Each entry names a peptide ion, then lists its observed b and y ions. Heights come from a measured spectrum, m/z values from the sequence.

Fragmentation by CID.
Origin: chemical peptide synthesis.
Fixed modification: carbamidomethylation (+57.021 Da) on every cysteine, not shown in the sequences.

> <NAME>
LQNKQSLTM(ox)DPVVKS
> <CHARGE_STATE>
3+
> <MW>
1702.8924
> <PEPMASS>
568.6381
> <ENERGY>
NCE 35
1. {216.644, 100} [y4++]
2. {234.145, 1899} [y2]
3. {242.150, 1200} [b2]
4. {242.648, 400} [b4++]
5. {265.171, 100} [y5++]
6. {333.213, 600} [y3]
7. {350.193, 200} [b6++]
8. {356.193, 300} [b3]
9. {396.202, 400} [y7++]
10. {406.735, 500} [b7++]
11. {432.282, 200} [y4]
12. {446.726, 1200} [y8++]
13. {457.259, 700} [b8++]
14. {484.288, 500} [b4]
15. {503.268, 500} [y9++]
16. {529.334, 3101} [y5]
17. {530.776, 2100} [b9++]
18. {546.784, 3101} [y10++]
19. {588.290, 2900} [b10++]
20. {610.813, 300} [y11++]
21. {612.346, 600} [b5]
22. {636.816, 400} [b11++]
23. {644.361, 1700} [y6]
24. {674.861, 800} [y12++]
25. {686.350, 2900} [b12++]
26. {699.378, 800} [b6]
27. {731.882, 10000} [y13++]
28. {735.885, 7798} [b13++]
29. {791.397, 1899} [y7]
30. {795.911, 900} [y14++]
31. {799.932, 500} [b14++]
32. {812.462, 1200} [b7]
33. {892.444, 2200} [y8]
34. {913.510, 400} [b8]
35. {1175.573, 100} [b10]

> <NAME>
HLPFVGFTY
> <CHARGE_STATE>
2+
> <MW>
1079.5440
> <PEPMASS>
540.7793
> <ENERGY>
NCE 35
1. {182.081, 2300} [y1]
2. {251.150, 300} [b2]
3. {283.129, 5898} [y2]
4. {399.719, 1100} [b7++]
5. {430.197, 500} [y3]
6. {450.242, 10000} [b8++]
7. {487.219, 1700} [y4]
8. {495.271, 2500} [b4]
9. {586.287, 2700} [y5]
10. {594.340, 3799} [b5]
11. {651.361, 1100} [b6]
12. {798.430, 8701} [b7]
13. {830.408, 200} [y7]
14. {899.477, 6201} [b8]

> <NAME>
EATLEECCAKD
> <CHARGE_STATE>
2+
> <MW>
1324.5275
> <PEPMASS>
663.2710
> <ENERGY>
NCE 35
1. {262.140, 2100} [y2]
2. {302.135, 800} [b3]
3. {327.123, 100} [y5++]
4. {333.177, 900} [y3]
5. {391.644, 400} [y6++]
6. {415.219, 1200} [b4]
7. {456.165, 100} [y7++]
8. {493.208, 2300} [y4]
9. {512.707, 1801} [y8++]
10. {544.261, 2400} [b5]
11. {563.231, 4399} [y9++]
12. {596.752, 10000} [b10++]
13. {598.750, 2700} [y10++]
14. {653.238, 1000} [y5]
15. {673.304, 600} [b6]
16. {782.281, 7598} [y6]
17. {833.335, 1300} [b7]
18. {911.323, 6499} [y7]
19. {993.365, 1400} [b8]
20. {1024.407, 1801} [y8]
21. {1064.402, 6201} [b9]
22. {1125.455, 1300} [y9]

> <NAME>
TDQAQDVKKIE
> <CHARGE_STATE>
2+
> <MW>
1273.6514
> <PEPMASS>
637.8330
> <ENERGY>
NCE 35
1. {217.082, 300} [b2]
2. {261.145, 800} [y2]
3. {345.140, 500} [b3]
4. {366.219, 100} [y6++]
5. {389.239, 1500} [y3]
6. {416.178, 1400} [b4]
7. {465.766, 400} [y8++]
8. {507.764, 1700} [b9++]
9. {517.334, 900} [y4]
10. {529.796, 5698} [y9++]
11. {544.236, 400} [b5]
12. {564.306, 10000} [b10++]
13. {587.309, 1600} [y10++]
14. {616.403, 3101} [y5]
15. {659.263, 800} [b6]
16. {731.430, 1200} [y6]
17. {758.332, 1200} [b7]
18. {859.488, 800} [y7]
19. {886.427, 600} [b8]
20. {930.525, 1300} [y8]
21. {1014.521, 2100} [b9]
22. {1058.584, 200} [y9]

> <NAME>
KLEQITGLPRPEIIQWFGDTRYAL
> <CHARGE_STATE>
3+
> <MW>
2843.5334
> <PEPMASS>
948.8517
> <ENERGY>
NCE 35
1. {371.229, 400} [b3]
2. {568.843, 100} [b10++]
3. {612.372, 500} [b5]
4. {623.351, 7998} [y5]
5. {681.891, 200} [b12++]
6. {713.419, 300} [b6]
7. {738.378, 500} [y6]
8. {770.441, 200} [b7]
9. {795.400, 1700} [y7]
10. {859.004, 600} [b15++]
11. {883.525, 1400} [b8]
12. {952.044, 400} [b16++]
13. {981.515, 4800} [y16++]
14. {1025.578, 1100} [b17++]
15. {1038.057, 900} [y17++]
16. {1054.089, 200} [b18++]
17. {1066.568, 4399} [y18++]
18. {1111.602, 8301} [b19++]
19. {1117.092, 10000} [y19++]
20. {1128.547, 1200} [y9]
21. {1136.679, 200} [b10]
22. {1173.634, 4199} [y20++]
23. {1237.663, 3799} [y21++]
24. {1240.176, 400} [b21++]
25. {1256.606, 500} [y10]
26. {1302.184, 5801} [y22++]
27. {1358.726, 4199} [y23++]
28. {1369.690, 200} [y11]
29. {1475.858, 200} [b13]
30. {1482.774, 200} [y12]
31. {1588.942, 200} [b14]
32. {1611.817, 400} [y13]
33. {1708.869, 200} [y14]

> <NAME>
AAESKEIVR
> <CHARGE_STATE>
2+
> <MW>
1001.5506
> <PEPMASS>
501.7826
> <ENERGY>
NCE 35
1. {143.081, 328} [b2]
2. {175.119, 2131} [y1]
3. {244.129, 328} [b5++]
4. {272.124, 1803} [b3]
5. {274.187, 1476} [y2]
6. {322.708, 492} [y5++]
7. {359.156, 820} [b4]
8. {365.193, 164} [b7++]
9. {366.224, 5244} [y6++]
10. {387.271, 4099} [y3]
11. {414.727, 328} [b8++]
12. {430.745, 4917} [y7++]
13. {466.264, 6392} [y8++]
14. {487.251, 6230} [b5]
15. {516.314, 8687} [y4]
16. {616.294, 1639} [b6]
17. {644.409, 6558} [y5]
18. {729.378, 820} [b7]
19. {731.441, 10000} [y6]
20. {828.446, 1639} [b8]
21. {860.484, 3770} [y7]
22. {931.521, 164} [y8]

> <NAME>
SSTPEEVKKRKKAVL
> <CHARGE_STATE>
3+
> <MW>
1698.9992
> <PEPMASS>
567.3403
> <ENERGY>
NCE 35
1. {535.382, 200} [y9++]
2. {599.903, 300} [y10++]
3. {664.425, 300} [y11++]
4. {712.951, 10000} [y12++]
5. {714.498, 1700} [y6]
6. {763.475, 2400} [y13++]
7. {784.960, 300} [b14++]
8. {806.991, 300} [y14++]

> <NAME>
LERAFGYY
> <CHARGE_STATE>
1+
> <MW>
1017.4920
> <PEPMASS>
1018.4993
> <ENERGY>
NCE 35
1. {345.145, 100} [y2]
2. {399.235, 1000} [b3]
3. {470.272, 300} [b4]
4. {617.341, 500} [b5]
5. {674.362, 1100} [b6]
6. {776.373, 6099} [y6]
7. {837.425, 10000} [b7]
8. {905.415, 300} [y7]

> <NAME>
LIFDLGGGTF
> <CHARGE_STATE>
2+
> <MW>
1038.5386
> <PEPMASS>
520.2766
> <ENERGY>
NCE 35
1. {166.086, 900} [y1]
2. {227.175, 600} [b2]
3. {267.134, 300} [y2]
4. {324.155, 200} [y3]
5. {374.244, 600} [b3]
6. {381.177, 1700} [y4]
7. {438.198, 10000} [y5]
8. {489.271, 2900} [b4]
9. {551.282, 2600} [y6]
10. {602.355, 9600} [b5]
11. {659.376, 700} [b6]
12. {666.309, 600} [y7]
13. {716.398, 200} [b7]
14. {773.419, 300} [b8]
15. {813.378, 300} [y8]
16. {874.467, 1600} [b9]